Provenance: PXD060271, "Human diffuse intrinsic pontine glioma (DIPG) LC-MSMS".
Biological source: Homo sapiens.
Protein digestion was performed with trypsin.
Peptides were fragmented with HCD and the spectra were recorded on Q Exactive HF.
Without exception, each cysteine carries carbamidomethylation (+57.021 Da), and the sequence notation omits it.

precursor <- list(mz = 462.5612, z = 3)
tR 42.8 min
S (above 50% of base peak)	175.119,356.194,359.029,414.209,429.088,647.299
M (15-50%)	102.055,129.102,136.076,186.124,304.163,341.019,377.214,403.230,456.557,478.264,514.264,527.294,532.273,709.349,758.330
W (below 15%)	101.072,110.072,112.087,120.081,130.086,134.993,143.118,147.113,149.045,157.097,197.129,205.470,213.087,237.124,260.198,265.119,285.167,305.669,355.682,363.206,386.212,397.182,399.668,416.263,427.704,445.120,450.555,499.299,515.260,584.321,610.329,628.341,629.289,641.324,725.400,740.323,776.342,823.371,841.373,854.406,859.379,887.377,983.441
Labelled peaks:
* 175.119 = y1+
* 304.163 = y2+
* 403.230 = y3+
* 532.273 = y4+
* 647.299 = y5+
* 758.330 = y6+
* 859.379 = y7+
* 285.167 = b3+
* 414.209 = b4+
* 527.294 = b5+
* 628.341 = b6+
* 854.406 = b8+
* 427.704 = b8++
* 983.441 = b9+
* 514.264 = y4-H2O+
* 629.289 = y5-H2O+
* 740.323 = y6-H2O+
* 841.373 = y7-H2O+
* 397.182 = b4-NH3+
* 610.329 = b6-H2O+
* 305.669 = b6-H2O++
* 386.212 = a4+
* 499.299 = a5+
* 456.557 = p-H2O+++
* 213.087 = int TE(-h2o)
* 102.055 = imm E
* 112.087 = imm R-NH3
Likeliest peptide: RAGELTE(-h2o)DEVER, 0.75; RAGELT(-h2o)EDEVER, 0.10
Positional isomers that this scan does not fully resolve.
Precursor neutral mass: 1384.662 Da